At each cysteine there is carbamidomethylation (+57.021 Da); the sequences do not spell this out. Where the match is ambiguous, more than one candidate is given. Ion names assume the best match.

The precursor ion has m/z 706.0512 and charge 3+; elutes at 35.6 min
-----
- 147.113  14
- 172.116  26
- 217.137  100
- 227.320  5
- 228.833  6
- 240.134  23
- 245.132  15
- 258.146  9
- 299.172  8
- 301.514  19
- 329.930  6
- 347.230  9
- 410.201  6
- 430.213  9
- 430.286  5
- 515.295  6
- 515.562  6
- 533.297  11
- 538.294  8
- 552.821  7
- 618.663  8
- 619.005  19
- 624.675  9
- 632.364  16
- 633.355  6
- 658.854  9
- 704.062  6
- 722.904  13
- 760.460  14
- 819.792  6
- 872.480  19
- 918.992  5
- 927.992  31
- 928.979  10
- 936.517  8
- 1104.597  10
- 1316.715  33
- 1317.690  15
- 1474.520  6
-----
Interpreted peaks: 147.113 -> y1, 347.230 -> y3, 533.297 -> y5, 632.364 -> y6, 760.460 -> y7, 552.821 -> y11^2, 1316.715 -> y13, 658.854 -> y13^2, 722.904 -> y14^2, 872.480 -> y17^2, 936.517 -> y18^2, 624.675 -> y18^3, 245.132 -> b2, 430.213 -> b4, 258.146 -> y5-H2O^2, 927.992 -> y18-NH3^2, 217.137 -> a2, 299.172 -> int. IQG
Possible sequences:
1. MIQGLEKPDSGSIKVGETVK [0.99]
Modifications: none; Monoisotopic mass: 2115.1246 Da; Precursor error: +3.4 ppm; Intensity explained: 62%

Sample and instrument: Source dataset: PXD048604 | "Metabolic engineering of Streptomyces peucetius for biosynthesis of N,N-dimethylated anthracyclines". The sample derives from Streptomyces peucetius subsp. caesius. Proteins were proteolysed with trypsin. For these measurements the instrument was Q Exactive HF and fragmentation was done by HCD.